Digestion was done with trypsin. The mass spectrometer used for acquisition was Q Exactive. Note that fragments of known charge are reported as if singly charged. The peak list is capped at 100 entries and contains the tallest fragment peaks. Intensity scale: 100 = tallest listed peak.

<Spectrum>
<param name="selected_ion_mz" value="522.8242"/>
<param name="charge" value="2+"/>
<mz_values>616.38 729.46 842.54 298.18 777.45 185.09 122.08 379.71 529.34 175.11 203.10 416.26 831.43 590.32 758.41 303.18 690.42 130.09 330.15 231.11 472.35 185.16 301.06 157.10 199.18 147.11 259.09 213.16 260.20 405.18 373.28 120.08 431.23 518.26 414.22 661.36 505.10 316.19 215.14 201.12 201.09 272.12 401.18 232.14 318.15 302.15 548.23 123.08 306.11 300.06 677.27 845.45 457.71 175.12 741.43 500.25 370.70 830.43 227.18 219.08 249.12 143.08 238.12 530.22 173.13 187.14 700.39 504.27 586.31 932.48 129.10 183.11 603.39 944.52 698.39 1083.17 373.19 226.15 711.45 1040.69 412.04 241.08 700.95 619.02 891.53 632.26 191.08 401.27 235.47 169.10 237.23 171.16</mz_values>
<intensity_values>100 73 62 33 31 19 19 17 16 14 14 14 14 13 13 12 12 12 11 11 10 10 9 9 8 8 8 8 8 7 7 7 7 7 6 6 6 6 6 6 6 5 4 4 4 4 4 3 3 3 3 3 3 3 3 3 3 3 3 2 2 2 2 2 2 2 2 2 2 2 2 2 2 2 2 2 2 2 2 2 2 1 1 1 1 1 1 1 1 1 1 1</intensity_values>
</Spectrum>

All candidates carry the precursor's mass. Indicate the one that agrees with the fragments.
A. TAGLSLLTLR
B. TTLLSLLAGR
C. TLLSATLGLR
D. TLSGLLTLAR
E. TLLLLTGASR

B

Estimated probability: 99%
Peak labels:
173.13 LS-28 internal
175.11 a2
175.12 y1
183.11 LS-18 internal
185.09 b2-18
187.14 TL-28 internal
199.18 LL-28 internal
201.12 LS internal
203.10 b2
215.14 TL internal
227.18 LL internal
232.14 y2
298.18 b3-18
303.18 y3
316.19 b3
416.26 y4
529.34 y5
616.38 y6
711.45 y7-18
729.46 y7
842.54 y8